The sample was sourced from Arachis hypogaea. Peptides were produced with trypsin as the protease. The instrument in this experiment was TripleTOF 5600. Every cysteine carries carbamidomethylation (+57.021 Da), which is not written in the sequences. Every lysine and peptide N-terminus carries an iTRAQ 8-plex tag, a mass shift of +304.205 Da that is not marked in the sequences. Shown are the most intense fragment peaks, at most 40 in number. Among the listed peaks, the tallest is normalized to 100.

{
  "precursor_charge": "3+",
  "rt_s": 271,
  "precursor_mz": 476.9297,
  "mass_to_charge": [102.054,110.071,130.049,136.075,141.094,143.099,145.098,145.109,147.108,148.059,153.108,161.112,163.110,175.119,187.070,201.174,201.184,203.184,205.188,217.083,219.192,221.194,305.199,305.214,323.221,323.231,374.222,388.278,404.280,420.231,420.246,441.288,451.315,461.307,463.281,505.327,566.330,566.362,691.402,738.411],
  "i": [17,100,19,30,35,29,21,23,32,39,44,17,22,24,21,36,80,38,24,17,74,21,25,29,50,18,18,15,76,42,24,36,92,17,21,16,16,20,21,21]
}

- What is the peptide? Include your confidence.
  VTGEGDDK
Posterior probability: 98%
Next best: none

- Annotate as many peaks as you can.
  [(451.315, "y(1)"), (404.280, "b(1)"), (305.214, "intact tag"), (691.402, "b(4)"), (102.054, "imm. E"), (505.327, "b(2)")]

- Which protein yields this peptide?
  serine--tRNA ligase (Ahy_A06g027408, A0A445CNK2), residues 223 to 230; the same sequence is also encoded elsewhere (other genes: 3).